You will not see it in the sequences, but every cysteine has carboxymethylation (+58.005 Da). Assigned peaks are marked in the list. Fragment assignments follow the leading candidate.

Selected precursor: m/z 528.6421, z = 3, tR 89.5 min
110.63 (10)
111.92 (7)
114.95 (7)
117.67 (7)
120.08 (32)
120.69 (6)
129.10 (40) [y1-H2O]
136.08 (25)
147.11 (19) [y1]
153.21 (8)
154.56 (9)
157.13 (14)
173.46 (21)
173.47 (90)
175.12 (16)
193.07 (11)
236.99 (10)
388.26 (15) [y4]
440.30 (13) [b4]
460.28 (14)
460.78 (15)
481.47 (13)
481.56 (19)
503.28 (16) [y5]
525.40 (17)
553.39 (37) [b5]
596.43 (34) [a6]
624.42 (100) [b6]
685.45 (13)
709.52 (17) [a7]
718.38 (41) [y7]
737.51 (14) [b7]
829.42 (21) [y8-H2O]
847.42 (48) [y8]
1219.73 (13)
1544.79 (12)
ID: RILGLAIESQDAGIK, probability 99%
Modifications: none | Theoretical neutral mass: 1582.9043 Da | Precursor mass error: +0.1 ppm | Share of listed intensity explained: 52% | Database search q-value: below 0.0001 | Species: Homo sapiens | Order taken from the database: R1-G4, S9-Q10, A12-I14

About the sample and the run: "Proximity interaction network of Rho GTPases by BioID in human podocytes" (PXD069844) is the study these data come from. Taxonomy: Homo sapiens. Experimental condition: material: immortalized podocytes, streptavidin pulldown. Digestion was done with trypsin. Instrument: Orbitrap Fusion.